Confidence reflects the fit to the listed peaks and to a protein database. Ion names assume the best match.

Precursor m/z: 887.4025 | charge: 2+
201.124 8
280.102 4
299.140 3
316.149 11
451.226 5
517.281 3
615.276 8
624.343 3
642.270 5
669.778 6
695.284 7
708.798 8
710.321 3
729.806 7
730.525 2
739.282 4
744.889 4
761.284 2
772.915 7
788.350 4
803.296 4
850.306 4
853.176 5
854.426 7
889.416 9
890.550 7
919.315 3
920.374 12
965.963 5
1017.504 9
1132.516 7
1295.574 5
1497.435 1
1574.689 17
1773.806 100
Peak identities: {"y5+": 624.343, "y7+ +ET": 854.426, "y8+ +Y": 1017.504, "y9+ +D": 1132.516, "y10+ +Y": 1295.574, "b2+ +SL": 201.124, "b3+ +D": 316.149, "b5+ +YY": 642.270, "b7+ +DY": 920.374, "b6-H2O+": 739.282}
Peptide: SLDYYDYETGTYKR
Assignment confidence: very strong
Modifications: none
Molecular formula: C80H112N18O28
Theoretical neutral mass: 1772.7893 Da
Share of listed intensity explained: 24%
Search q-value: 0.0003
Protein: DNA-binding beta-propeller fold protein YncE (SAMN05444388_10112, A0A1M5FMB6)
Species: Flavobacterium johnsoniae
Termini: one end was not made by the enzyme
Order not fixed by the main ion series: S1-L2, E8-T9, G10-R14

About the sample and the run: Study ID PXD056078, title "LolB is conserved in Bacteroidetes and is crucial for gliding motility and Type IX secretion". The sample was obtained from Flavobacterium johnsoniae. Digested with trypsin. Instrument | timsTOF Pro.